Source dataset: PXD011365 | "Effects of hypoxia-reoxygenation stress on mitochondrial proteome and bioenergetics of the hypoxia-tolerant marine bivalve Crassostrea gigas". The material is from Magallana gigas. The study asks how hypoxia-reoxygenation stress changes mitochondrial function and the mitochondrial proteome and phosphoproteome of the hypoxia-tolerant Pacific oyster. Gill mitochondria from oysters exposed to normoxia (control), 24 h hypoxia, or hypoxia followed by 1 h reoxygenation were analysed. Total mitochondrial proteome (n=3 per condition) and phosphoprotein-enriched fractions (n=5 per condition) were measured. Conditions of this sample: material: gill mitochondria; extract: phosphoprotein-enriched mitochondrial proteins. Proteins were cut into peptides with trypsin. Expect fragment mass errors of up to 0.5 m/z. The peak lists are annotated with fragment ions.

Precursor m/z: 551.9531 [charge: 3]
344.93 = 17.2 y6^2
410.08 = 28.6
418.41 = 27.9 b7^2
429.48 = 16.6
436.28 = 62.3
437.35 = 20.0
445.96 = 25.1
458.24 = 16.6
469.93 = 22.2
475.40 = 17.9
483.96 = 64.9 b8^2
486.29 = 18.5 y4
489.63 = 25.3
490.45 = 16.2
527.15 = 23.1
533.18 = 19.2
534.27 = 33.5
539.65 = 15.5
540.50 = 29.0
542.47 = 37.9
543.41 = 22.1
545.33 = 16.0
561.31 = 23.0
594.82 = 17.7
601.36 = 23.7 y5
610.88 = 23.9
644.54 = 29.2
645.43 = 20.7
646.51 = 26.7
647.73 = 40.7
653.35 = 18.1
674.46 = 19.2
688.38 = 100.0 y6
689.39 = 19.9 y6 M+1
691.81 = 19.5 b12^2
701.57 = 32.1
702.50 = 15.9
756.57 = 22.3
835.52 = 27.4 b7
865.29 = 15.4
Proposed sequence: FLHIPNLMSDDVPR
Conf.: fairly confident
Could also be: none in contention
Elemental formula: C74H116N20O21S
Monoisotopic mass: 1652.8345 Da
Precursor mass error: +1.8 ppm
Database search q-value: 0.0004
Neutral mass: 1652.837 Da
Order taken from the database: F1-L7, D11-V12, P13-R14